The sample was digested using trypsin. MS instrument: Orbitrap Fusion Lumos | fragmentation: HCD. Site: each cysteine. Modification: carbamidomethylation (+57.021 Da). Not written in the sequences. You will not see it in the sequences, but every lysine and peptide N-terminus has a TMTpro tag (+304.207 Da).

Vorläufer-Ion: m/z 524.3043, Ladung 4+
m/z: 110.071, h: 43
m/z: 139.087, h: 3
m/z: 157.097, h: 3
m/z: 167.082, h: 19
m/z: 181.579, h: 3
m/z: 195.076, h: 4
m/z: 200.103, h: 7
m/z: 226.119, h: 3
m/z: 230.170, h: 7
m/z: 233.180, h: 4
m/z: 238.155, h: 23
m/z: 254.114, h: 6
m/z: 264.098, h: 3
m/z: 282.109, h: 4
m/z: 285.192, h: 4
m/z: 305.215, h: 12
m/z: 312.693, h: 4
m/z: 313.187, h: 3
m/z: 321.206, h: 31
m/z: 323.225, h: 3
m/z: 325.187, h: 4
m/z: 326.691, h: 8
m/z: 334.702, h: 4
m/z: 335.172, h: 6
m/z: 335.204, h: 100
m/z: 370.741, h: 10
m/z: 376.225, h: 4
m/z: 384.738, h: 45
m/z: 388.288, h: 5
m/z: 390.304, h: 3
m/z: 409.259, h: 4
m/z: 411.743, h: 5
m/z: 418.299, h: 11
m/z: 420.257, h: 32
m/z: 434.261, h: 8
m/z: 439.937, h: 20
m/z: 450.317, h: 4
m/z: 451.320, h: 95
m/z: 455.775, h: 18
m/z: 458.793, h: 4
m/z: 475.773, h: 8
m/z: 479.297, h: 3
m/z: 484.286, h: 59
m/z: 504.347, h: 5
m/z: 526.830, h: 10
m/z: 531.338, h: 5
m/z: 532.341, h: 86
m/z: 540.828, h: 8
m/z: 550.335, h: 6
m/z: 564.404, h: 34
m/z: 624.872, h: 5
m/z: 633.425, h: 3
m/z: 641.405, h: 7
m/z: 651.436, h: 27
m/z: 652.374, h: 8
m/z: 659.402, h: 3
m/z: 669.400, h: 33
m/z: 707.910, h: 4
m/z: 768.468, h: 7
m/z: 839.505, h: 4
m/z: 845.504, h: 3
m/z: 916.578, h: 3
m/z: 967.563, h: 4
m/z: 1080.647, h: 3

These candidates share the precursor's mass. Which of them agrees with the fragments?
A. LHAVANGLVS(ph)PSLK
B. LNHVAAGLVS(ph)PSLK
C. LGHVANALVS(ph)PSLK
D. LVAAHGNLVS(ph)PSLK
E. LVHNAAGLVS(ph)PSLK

Candidate B. Ion matches (b and y): 9 for A, 16 for B, 8 for C, 8 for D and 13 for E.

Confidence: 99%
Fragment matches: 451.320 -> y1; 564.404 -> y2; 651.436 -> y3; 418.299 -> b1; 532.341 -> b2; 669.400 -> b3; 335.204 -> b3 2+; 768.468 -> b4; 384.738 -> b4 2+; 839.505 -> b5; 420.257 -> b5 2+; 455.775 -> b6 2+; 967.563 -> b7; 484.286 -> b7 2+; 1080.647 -> b8; 540.828 -> b8 2+; 633.425 -> y3-H2O; 409.259 -> y5-H3PO4 2+; 916.578 -> y6-H3PO4; 458.793 -> y6-H3PO4 2+; 652.374 -> b3-NH3; 326.691 -> b3-NH3 2+; 376.225 -> b4-NH3 2+; 411.743 -> b5-NH3 2+; 475.773 -> b7-NH3 2+; 624.872 -> b10-H3PO4 2+; 390.304 -> a1; 504.347 -> a2; 641.405 -> a3; 200.103 -> int. AAG; 313.187 -> int. AAGL; 110.071 -> imm H; 305.215 -> whole tag